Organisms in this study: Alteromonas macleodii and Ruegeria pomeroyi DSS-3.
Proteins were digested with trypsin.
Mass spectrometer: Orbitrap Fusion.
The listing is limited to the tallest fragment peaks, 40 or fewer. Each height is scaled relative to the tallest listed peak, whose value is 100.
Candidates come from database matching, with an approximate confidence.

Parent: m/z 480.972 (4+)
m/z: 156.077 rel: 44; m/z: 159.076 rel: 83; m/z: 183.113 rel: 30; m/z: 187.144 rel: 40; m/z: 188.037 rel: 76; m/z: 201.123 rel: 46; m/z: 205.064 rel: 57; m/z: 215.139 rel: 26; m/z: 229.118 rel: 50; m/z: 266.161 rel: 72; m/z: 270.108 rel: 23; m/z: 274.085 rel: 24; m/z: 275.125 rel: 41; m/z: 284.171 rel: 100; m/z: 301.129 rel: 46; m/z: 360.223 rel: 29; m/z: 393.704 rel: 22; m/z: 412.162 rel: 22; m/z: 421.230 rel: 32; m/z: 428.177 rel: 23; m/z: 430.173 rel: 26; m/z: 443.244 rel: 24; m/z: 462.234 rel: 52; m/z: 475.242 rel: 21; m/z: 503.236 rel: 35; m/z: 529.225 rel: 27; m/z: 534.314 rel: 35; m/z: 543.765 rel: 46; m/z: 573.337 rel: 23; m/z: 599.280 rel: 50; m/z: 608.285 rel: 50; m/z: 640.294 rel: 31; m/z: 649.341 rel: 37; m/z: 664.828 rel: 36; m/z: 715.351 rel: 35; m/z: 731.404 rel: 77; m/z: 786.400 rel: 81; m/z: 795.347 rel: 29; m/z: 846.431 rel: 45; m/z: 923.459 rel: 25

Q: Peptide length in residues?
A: It contains 16 residues.

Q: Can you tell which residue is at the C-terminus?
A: Lysine, symbol K.

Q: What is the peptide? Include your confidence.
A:
1) GM[Oxidation]SAETLEYHHDLHHK	0.99

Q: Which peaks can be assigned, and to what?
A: y2 (284.17) | internal-SA (159.08) | y6 (786.40) | y2-18 (266.16) | b2 (205.06) | y7(2+) (462.23) | y9-18(2+) (599.28) | y9(2+) (608.29) | internal-YH (301.13) | y8(2+) (543.77) | internal-HH (275.13) | internal-TL-28 (187.14) | y5 (649.34) | y10(2+) (664.83) | internal-HHDL (503.24) | y11(2+) (715.35) | y4 (534.31) | y3 (421.23) | b6-64 (529.23) | internal-TL (215.14) | internal-EYH (430.17) | y7 (923.46) | b3-18 (274.09) | b5-64 (428.18) | y6(2+) (393.70) | internal-EYH-18 (412.16)
Another precursor seems to contribute: LDSANVAAAK, charge 2, m/z 480.26; its peaks: b2 (229.12) | y4 (360.22) | y6 (573.34) | y8 (731.40) | y9 (846.43)